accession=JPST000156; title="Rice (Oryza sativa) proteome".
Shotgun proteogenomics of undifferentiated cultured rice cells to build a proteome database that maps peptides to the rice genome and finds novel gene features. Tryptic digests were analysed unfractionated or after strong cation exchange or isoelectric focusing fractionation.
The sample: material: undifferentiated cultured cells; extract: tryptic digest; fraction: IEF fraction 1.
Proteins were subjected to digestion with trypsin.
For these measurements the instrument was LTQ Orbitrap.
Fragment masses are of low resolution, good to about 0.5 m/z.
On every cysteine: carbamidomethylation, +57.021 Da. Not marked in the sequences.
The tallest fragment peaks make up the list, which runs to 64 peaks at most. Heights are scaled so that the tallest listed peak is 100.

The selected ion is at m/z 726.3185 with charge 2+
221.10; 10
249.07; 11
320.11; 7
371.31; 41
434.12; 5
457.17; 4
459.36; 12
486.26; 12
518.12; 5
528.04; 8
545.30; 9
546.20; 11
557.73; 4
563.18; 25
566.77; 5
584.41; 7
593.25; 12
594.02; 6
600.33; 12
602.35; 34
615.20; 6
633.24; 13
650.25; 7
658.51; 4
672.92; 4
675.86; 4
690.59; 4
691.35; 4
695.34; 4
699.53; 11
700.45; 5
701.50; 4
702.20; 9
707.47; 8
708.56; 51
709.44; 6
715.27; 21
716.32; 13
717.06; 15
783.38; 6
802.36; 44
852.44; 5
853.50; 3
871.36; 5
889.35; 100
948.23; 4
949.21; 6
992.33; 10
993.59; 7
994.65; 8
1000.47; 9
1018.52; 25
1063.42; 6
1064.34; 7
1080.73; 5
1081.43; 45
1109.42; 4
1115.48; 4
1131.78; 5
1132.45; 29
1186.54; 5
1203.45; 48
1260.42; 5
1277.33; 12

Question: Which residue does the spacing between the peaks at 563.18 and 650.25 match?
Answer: The peaks are 87.07 apart, matching serine (S) with residue mass 87.03.

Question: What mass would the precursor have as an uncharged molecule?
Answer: 1450.622 Da = 2 × (m/z − 1.00728).

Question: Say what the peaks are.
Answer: 221.10: a2 | 249.07: b2 | 320.11: b3 | 371.31: y3 | 434.12: b4 | 486.26: y4 | 545.30: b5-H2O | 546.20: b5-NH3 | 557.73: y10-H2O^2 | 563.18: b5 | 566.77: y10^2 | 593.25: y11-H2O^2 | 600.33: y5 | 602.35: y11^2 | 633.24: b6-NH3 | 650.25: b6 | 675.86: y12^2 | 715.27: y6 | 717.06: parent-H2O^2 | 802.36: y7 | 852.44: b8 | 853.50: b8 iso1 | 871.36: y8-H2O | 889.35: y8 | 1000.47: y9-H2O | 1018.52: y9 | 1063.42: b10-H2O | 1064.34: b10-NH3 | 1081.43: b10 | 1115.48: y10-NH3 | 1132.45: y10 | 1186.54: y11-NH3 | 1203.45: y11 | 1260.42: b12-NH3

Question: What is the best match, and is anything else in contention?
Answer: {"TFANESSDNDPVR": "99%"}

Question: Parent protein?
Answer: Transcription initiation factor IIB (TFIIB, Q8W0W3), residues 46 to 58.

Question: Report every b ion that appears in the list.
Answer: b2, b3, b4, b5, b6, b8 and b10.